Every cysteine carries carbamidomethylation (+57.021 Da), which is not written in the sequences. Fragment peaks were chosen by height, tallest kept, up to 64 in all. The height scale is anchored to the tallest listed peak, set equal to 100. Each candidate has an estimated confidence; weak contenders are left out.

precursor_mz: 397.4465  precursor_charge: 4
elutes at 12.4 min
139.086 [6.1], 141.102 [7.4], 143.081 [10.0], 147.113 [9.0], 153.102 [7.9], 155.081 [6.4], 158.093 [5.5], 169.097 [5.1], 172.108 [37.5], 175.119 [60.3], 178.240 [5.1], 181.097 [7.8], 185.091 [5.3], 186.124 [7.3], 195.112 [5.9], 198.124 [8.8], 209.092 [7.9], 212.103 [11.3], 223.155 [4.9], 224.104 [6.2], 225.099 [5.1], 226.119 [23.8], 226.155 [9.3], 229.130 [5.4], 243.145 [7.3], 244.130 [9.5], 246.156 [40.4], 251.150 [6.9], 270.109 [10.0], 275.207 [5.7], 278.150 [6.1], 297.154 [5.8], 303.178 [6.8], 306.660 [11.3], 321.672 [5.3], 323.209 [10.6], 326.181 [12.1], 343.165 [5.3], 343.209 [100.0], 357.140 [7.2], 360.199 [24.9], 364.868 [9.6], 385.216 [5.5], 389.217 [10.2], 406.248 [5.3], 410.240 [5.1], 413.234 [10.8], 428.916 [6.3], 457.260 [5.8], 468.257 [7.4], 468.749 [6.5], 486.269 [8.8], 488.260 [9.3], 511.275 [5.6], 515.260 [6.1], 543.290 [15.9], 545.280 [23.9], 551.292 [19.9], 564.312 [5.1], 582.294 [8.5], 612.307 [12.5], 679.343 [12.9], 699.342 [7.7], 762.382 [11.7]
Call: AANKT(+79.97)PPKSPGDPAR 0.80 or AANKTPPKS(+79.97)PGDPAR 0.10
Protein: Tubulin polymerization-promoting protein (Tppp, Q7TQD2) | Protein's organism: Mus musculus | Precursor neutral mass: 1585.757 Da
Annotation (first sequence): 141.10 (internal-PA-CO); 143.08 (b2); 155.08 (internal-PG); 158.09 (y1-NH3); 169.10 (internal-PA); 172.11 (y3++); 175.12 (y1); 185.09 (internal-SP); 195.11 (internal-PP); 226.16 (internal-PK); 229.13 (a3); 243.15 (internal-NK); 246.16 (y2); 270.11 (internal-PGD); 306.66 (y6++); 323.21 (internal-PPK); 326.18 (y3-NH3); 343.21 (y3); 357.14 (internal-SPGD); 385.22 (b4); 410.24 (internal-PPKS); 468.26 (b5-H3PO4); 511.28 (y10++); 515.26 (y5); 564.31 (internal-PPKSPG); 612.31 (y6); 699.34 (y7)
Probably mixed in: KGPGPGGPGGAGGAR, 3+, precursor 398.21. Ions: 186.12 (b2); 303.18 (y3); 360.20 (y4); 488.26 (y6); 545.28 (y7); 551.29 (b7)

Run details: The origin of the sample is Mus musculus. The sample: strain: C57; material: sensorimotor cortex homogenate; treatment: monomeric alpha-synuclein (control); time: 3 months post-injection; extract: phosphopeptide enrichment (PolyMAC). Digestion was done with trypsin. MS/MS on Orbitrap Fusion Lumos, fragmentation by HCD.